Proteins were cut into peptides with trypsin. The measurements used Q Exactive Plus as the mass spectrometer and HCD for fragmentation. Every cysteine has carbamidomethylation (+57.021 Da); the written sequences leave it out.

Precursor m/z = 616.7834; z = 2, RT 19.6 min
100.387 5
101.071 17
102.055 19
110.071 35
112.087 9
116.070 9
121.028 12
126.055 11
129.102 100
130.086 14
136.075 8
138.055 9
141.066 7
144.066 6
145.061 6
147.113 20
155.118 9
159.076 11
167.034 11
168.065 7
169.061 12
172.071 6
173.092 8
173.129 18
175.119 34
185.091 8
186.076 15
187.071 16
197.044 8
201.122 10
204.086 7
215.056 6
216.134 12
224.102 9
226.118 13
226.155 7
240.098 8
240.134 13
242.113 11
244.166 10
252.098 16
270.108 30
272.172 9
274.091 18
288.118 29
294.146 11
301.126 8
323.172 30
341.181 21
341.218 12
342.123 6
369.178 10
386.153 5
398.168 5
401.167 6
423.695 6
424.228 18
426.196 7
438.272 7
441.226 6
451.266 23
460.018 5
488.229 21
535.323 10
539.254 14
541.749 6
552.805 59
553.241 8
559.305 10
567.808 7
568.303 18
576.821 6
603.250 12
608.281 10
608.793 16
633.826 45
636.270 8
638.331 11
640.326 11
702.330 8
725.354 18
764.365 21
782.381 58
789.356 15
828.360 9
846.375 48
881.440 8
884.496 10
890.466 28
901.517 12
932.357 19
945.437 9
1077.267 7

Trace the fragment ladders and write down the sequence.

Neutral precursor mass: 1231.552 Da, from m/z 616.7834 at charge 2+.

For the y series, read from the C-terminus and start from water plus a proton (19.018):
y1 147.113: +128.095 = K
y2 294.146: +147.033 = M(+15.99)
y4 488.229: +194.083 = a gap that could be G + H
y5 603.250: +115.021 = D
y6 702.330: +99.080 = V
y7 789.356: +87.026 = S
y8 846.375: +57.019 = G
y9 945.437: +99.062 = V
From: last y ion; to: whole peptide (MH+); difference: 287.12 = a gap that could be M + R, or T + W

Take a proton (1.007) as the start and read the b series from the N-terminus:
b? 187.071: +186.064 = a gap that could be W, or A + D, or E + G
b? 288.118: +101.047 = T

Result: [186.064]TVGSVD[194.083]M[+15.9949]K, incomplete where a mass is shown.

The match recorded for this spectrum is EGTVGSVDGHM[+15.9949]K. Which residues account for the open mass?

EG accounts for the 186.064 gap (calc. 186.064).
GH accounts for the 194.083 gap (calc. 194.080).
Whole peptide: calculated 1231.550 Da, measured 1231.552.

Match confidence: high
Peak labels: 147.113: y1, 294.146: y2, 488.229: y4, 603.250: y5, 702.330: y6, 789.356: y7, 846.375: y8, 423.695: y8++, 945.437: y9, 187.071: b2, 288.118: b3, 129.102: y1-H2O, 130.086: y1-NH3, 424.228: y4-CH4SO, 539.254: y5-CH4SO, 725.354: y7-CH4SO, 782.381: y8-CH4SO, 828.360: y8-H2O, 881.440: y9-CH4SO, 169.061: b2-H2O, 270.108: b3-H2O, 369.178: b4-H2O, 426.196: b5-H2O, 102.055: a1, 159.076: a2, 342.123: internal GHM[+15.9949], 110.071: immonium H